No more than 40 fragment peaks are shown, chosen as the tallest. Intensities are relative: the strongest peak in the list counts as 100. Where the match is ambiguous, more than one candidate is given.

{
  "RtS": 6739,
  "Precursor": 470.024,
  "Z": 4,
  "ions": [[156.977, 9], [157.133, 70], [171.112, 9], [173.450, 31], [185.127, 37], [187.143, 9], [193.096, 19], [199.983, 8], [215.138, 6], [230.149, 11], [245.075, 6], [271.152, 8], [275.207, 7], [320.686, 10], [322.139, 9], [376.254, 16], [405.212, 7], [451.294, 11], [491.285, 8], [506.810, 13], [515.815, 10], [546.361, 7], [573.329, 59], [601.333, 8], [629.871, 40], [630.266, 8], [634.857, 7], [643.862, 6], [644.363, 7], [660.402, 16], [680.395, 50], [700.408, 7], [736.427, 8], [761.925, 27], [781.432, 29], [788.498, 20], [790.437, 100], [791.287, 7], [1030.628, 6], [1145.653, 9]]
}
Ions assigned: 275.207 (y2), 376.254 (y3), 546.361 (y5), 660.402 (y6), 788.498 (y7), 451.294 (y8++), 1030.628 (y9), 515.815 (y9++), 1145.653 (y10), 573.329 (y10++), 629.871 (y11++), 680.395 (y12++), 761.925 (y13++), 790.437 (y14++), 185.127 (b2), 506.810 (y9-H2O++), 781.432 (y14-H2O++), 601.333 (b6-H2O), 157.133 (a2), 171.112 (internal LG), 187.143 (internal TL-CO), 215.138 (internal TL), 230.149 (internal TK), 245.075 (internal DE), 322.139 (internal GYT), 405.212 (internal ALGY)
What it could be:
1. IALGYTLDEIKNAVTKK (confident, 99%)
PTMs: none | Calculated mass: 1876.0670 Da | Explained intensity: 81% | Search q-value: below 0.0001 | Precursor neutral mass: 1876.067 Da | Order not shown by the fragments: I1-A2, A13-V14

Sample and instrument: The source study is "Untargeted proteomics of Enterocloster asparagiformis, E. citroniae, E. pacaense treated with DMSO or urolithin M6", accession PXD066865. Protease used: trypsin. The instrument used was Orbitrap Fusion.